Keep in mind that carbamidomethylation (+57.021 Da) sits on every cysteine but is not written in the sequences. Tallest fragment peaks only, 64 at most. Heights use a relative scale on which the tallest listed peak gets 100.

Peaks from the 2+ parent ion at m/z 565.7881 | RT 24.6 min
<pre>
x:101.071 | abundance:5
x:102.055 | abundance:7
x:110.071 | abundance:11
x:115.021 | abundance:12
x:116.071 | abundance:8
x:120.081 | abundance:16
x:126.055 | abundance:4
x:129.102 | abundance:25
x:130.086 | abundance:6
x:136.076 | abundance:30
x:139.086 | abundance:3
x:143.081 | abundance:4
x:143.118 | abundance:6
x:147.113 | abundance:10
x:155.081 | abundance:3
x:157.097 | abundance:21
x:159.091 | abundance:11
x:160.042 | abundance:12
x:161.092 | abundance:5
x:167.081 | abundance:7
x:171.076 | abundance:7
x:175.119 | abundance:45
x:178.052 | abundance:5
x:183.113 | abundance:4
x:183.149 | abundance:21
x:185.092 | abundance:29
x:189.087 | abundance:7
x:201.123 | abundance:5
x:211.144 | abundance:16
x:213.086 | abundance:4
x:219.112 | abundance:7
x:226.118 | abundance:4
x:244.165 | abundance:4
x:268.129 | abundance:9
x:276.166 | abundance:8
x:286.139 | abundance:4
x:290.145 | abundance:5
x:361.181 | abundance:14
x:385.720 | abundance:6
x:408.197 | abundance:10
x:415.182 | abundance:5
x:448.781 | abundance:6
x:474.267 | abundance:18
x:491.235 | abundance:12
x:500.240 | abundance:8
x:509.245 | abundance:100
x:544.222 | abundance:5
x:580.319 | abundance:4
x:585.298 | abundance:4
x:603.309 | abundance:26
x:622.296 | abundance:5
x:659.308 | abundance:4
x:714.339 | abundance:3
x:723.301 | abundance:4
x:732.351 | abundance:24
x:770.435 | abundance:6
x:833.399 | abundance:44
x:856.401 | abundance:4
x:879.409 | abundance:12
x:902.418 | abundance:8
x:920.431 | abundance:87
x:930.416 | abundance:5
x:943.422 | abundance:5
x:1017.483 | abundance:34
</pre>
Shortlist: {"IPSTEEIADR": "99%"}
Modifications: none; Mass error: +0.1 ppm; Explained intensity: 67%; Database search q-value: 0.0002; Measured neutral mass: 1129.562 Da
Annotation: 175.119 y1+ | 290.145 y2+ | 361.181 y3+ | 474.267 y4+ | 603.309 y5+ | 732.351 y6+ | 833.399 y7+ | 920.431 y8+ | 1017.483 y9+ | 509.245 y9++ | 211.144 b2+ | 585.298 y5-H2O+ | 714.339 y6-H2O+ | 408.197 y7-H2O++ | 902.418 y8-H2O+ | 500.240 y9-H2O++ | 183.149 a2+ | 157.097 PS-CO internal | 161.092 ST-CO internal | 167.081 PS-H2O internal | 171.076 ST-H2O internal | 185.092 PS internal | 189.087 ST internal | 268.129 PST-H2O internal | 286.139 PST internal | 415.182 PSTE internal | 544.222 PSTEE internal | 102.055 imm E

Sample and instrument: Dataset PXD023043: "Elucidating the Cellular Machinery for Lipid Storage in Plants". This sample is of Nicotiana benthamiana origin. Sample conditions: material: leaf GFP affinity capture eluate; extract: GFP-Trap pull-down, in-gel trypsin digest. Protein cleavage by trypsin. Instrument of acquisition: Q Exactive.